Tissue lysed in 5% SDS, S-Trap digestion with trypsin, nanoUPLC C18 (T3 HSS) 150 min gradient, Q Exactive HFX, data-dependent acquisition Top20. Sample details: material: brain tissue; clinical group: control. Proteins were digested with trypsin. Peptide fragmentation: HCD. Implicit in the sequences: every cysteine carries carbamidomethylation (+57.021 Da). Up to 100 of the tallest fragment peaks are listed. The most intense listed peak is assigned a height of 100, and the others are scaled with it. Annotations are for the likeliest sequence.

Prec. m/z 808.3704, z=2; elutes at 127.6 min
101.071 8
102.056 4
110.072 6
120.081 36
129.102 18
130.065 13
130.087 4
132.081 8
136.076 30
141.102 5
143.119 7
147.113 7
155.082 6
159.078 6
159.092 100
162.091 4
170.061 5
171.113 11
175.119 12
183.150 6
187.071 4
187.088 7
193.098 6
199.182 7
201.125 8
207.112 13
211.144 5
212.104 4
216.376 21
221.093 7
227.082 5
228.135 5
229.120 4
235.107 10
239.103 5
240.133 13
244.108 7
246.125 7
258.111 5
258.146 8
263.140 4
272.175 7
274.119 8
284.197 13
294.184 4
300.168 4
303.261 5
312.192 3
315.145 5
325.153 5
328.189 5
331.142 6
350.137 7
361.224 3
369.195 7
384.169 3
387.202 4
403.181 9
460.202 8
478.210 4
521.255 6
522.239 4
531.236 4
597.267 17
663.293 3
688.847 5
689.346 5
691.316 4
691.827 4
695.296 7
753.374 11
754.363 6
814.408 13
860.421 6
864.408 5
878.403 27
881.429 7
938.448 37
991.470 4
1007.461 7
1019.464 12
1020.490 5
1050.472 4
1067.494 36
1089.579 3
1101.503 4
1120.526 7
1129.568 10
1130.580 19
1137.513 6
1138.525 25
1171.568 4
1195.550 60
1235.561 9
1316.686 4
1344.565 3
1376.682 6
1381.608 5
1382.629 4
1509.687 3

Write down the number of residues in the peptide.
It has 15 residues.

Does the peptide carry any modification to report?
None.

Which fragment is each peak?
239.10 is y2 +YG, 597.27 is y6, 753.37 is y7 +R, 881.43 is y8 +Q, 938.45 is y9 +G, 1067.49 is y10 +E, 1138.53 is y11 +A, 1195.55 is y12 +G, 1381.61 is y13 +W, 691.32 is y13^2+, 235.11 is b2 +FS, 478.21 is b4 +WG, 1019.46 is b9, 221.09 is y2-18, 864.41 is y8-17, 1050.47 is y10-17, 1120.53 is y11-18, 403.18 is b3-18, 460.20 is b4-18, 531.24 is b5-18, 207.11 is a2, 991.47 is a9, 155.08 is internal PG, 159.08 is internal EG-28, 187.07 is internal EG, 244.11 is internal WG, 246.13 is internal SW-28, 274.12 is internal SW, 315.15 is internal WGA, 331.14 is internal SWG, 522.24 is internal PGFGY, 101.07 is Q immonium, 102.06 is E immonium, 120.08 is F immonium, 136.08 is Y immonium, 159.09 is W immonium

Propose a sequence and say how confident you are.
FSWGAEGQRPGFGYG - 0.99

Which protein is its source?
Myelin basic protein (MBP, P02686), residues 248 to 262.

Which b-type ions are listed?
b2, b4 and b9.

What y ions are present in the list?
y2, y6, y7, y8, y9, y10, y11, y12 and y13.

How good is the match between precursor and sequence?
Computed m/z 808.3680, giving +2.9 ppm error.